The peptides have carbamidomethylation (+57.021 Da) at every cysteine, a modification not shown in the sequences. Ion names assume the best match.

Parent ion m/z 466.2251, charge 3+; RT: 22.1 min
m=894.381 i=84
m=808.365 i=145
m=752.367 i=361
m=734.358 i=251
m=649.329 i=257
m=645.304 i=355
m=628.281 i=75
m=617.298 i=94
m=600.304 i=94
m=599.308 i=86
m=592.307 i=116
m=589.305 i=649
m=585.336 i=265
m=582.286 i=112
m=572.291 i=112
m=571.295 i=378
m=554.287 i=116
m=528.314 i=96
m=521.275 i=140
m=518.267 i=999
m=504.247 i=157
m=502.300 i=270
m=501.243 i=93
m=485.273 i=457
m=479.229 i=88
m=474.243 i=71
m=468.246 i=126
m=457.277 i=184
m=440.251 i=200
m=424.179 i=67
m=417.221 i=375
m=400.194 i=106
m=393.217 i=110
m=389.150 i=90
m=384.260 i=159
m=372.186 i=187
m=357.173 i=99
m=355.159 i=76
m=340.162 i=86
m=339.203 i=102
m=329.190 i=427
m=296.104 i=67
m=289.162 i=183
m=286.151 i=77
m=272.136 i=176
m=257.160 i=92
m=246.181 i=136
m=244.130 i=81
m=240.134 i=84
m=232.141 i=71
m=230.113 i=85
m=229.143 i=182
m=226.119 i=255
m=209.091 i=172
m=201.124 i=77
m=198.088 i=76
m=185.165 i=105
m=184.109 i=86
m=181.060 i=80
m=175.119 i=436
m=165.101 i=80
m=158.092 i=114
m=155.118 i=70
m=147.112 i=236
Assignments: y1-NH3 at 158.092, y1 at 175.119, internal TQ at 230.113, b2-NH3 at 240.134, b2 at 257.160, y2-NH3 at 272.136, y5-H2O^2+ at 286.151, y2 at 289.162, b3-NH3 at 355.159, b3 at 372.186, internal DIC at 389.150, y3-NH3 at 400.194, y3 at 417.221, a4 at 457.277, b4-NH3 at 468.246, b4 at 485.273, y4-NH3 at 501.243, y4 at 518.267, y5-H2O at 571.295, y5 at 589.305, b5-NH3 at 628.281, b5 at 645.304, y6-H2O at 734.358, y6 at 752.367, b6 at 808.365, y7-H2O at 894.381
ID: KQDICYATQNR
Confidence: 0.99
Mods: only the fixed ones | Molecular formula: C57H93N19O20S | Calculated monoisotopic mass: 1395.6565 Da | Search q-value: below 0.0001 | From protein: 4-hydroxy-3-methylbut-2-enyl diphosphate reductase (ispH, Q1LJD5) | Measured neutral mass: 1395.653 Da | Residues the ladder does not order: K1-Q2
Further peaks fit a co-eluting peptide: DKLQNM[Oxidation]GAQM[Oxidation]VK/3 at m/z 465.56, with y1 at 147.112, b2 at 244.130, y2 at 246.181, y3 at 393.217, y4 at 521.275, y5 at 592.307, y6 at 649.329

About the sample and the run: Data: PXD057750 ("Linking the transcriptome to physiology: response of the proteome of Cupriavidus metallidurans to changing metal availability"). The sample under study is from Cupriavidus metallidurans CH34. The sample: medium: Tris-buffered mineral salt medium with sodium gluconate. The digest was prepared with trypsin. Fragmentation: HCD; instrument: Orbitrap Exploris 480.